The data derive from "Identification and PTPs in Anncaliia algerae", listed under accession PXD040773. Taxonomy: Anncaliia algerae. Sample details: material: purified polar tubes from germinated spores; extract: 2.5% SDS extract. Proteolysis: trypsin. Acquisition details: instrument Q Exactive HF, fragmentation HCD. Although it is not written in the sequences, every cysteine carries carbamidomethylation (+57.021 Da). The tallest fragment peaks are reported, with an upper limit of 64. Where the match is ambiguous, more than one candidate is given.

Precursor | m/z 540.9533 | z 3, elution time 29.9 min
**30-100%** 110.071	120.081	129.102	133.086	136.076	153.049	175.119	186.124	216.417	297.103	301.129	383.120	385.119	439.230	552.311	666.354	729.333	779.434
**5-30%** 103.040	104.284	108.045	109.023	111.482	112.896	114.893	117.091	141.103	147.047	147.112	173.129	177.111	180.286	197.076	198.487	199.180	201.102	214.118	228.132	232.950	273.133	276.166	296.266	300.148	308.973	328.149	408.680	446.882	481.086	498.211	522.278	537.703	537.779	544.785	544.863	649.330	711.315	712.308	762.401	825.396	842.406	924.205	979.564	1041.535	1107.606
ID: NVYHQSLINLYTR
Match confidence: confident
Molecular formula: C73H113N21O21 | Calculated mass: 1619.8420 Da | Precursor mass error: -2.4 ppm | Share of listed intensity explained: 39% | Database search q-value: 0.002 | Species: Anncaliia algerae | Neutral mass: 1619.838 Da | Order not shown by the fragments: N1-V2, Y3-H4
Peak annotations: 175.119 is y1 | 276.166 is y2 | 439.230 is y3 | 552.311 is y4 | 666.354 is y5 | 779.434 is y6 | 979.564 is y8 | 1107.606 is y9 | 214.118 is b2 | 729.333 is b6 | 842.406 is b7 | 649.330 is y5-NH3 | 762.401 is y6-NH3 | 711.315 is b6-H2O | 712.308 is b6-NH3 | 825.396 is b7-NH3 | 186.124 is a2 | 110.071 is H immonium | 136.076 is Y immonium